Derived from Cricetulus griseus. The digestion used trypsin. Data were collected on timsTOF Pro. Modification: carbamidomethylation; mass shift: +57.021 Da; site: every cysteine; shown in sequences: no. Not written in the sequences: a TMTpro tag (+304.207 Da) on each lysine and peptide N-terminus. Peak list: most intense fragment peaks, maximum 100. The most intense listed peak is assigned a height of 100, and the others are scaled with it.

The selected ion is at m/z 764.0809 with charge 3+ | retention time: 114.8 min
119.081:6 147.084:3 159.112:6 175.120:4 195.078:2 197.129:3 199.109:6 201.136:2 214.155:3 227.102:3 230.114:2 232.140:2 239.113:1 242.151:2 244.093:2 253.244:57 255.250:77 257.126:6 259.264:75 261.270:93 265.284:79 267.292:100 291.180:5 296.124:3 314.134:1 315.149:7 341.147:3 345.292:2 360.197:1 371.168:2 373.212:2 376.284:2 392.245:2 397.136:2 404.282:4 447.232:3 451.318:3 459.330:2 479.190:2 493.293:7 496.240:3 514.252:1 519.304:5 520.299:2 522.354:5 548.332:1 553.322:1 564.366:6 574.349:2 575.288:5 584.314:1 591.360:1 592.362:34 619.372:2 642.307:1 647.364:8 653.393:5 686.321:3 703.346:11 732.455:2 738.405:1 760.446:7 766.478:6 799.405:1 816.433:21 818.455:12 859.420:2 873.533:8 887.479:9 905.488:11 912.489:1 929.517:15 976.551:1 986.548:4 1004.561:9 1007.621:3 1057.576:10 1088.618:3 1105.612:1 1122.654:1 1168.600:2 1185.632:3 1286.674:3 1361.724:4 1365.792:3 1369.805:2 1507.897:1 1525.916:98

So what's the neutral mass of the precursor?
Computed: 2289.221 Da. Method: (m/z − 1.00728) × 3.

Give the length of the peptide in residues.
Peptide length = 18 residues.

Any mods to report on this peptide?
None to report.

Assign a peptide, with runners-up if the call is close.
  STVPESVTQQILQQSQGR (99%)

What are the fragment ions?
175.12 (y1), 232.14 (y2), 296.12 (int. PES-H2O), 314.13 (int. PES), 360.20 (y3), 392.25 (b1), 447.23 (y4), 493.29 (b2), 514.25 (int. PESVT), 564.37 (a3), 574.35 (b3-H2O), 575.29 (y5), 584.31 (y10-H2O++), 592.36 (b3), 642.31 (int. PESVTQ), 686.32 (y6-NH3), 703.35 (y6), 799.41 (y7-NH3), 816.43 (y7), 818.46 (b5), 887.48 (b6-H2O), 905.49 (b6), 912.49 (y8-NH3), 929.52 (y8), 986.55 (b7-H2O), 1004.56 (b7), 1057.58 (y9), 1105.61 (b8), 1168.60 (y10-NH3), 1185.63 (y10), 1286.67 (y11), 1361.72 (b10)

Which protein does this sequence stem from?
Active regulator of SIRT1 (Rps19bp1, G3IHE1), residues 86 to 103.

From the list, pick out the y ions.
y1, y2, y3, y4, y5, y6, y7, y8, y9, y10 and y11.